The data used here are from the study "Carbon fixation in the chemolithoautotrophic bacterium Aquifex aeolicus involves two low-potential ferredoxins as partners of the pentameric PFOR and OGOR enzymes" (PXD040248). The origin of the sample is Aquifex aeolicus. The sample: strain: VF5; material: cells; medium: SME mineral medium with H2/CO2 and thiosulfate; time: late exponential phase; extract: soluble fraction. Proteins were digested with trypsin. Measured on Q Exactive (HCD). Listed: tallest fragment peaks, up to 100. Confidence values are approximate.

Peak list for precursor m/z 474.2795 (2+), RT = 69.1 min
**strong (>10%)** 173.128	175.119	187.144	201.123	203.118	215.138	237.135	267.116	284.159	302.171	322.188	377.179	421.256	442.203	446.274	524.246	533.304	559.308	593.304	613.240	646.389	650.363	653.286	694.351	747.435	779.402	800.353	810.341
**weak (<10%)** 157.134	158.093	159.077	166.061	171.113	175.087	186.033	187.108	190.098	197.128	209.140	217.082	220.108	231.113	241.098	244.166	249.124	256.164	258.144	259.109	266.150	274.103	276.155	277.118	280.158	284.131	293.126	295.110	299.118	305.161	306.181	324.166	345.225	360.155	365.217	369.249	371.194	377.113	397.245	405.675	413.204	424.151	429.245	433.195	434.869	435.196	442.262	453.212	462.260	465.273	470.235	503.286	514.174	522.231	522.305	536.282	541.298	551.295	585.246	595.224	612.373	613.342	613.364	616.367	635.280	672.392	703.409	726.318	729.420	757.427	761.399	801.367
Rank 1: SLTISTGLR, very high
PTMs: none
Precursor error: -0.3 ppm
Bond coverage: 6 of 8
Protein's organism: Aquifex aeolicus
Order not fixed by the main ion series: S1-L2, G7-L8
Annotation:
158.093: y1-NH3
159.077: int(TG)
171.113: int(GL)
173.128: a2
175.119: y1
187.144: int(LT-CO)
197.128: int(LT-H2O)
201.123: b2
215.138: int(LT)
284.159: b3-H2O
302.171: b3
345.225: y3
365.217: y7-H2O++
397.245: b4-H2O
429.245: y4-NH3
446.274: y4
465.273: precursor-H2O++
533.304: y5
646.389: y6
729.420: y7-H2O
747.435: y7
Probable second peptide in the scan: M(ox)FEFSDR, charge 2, m/z 474.20; its peaks: b2 295.110, y3 377.179, b3 424.151, y4 524.246, y5 653.286, y6 800.353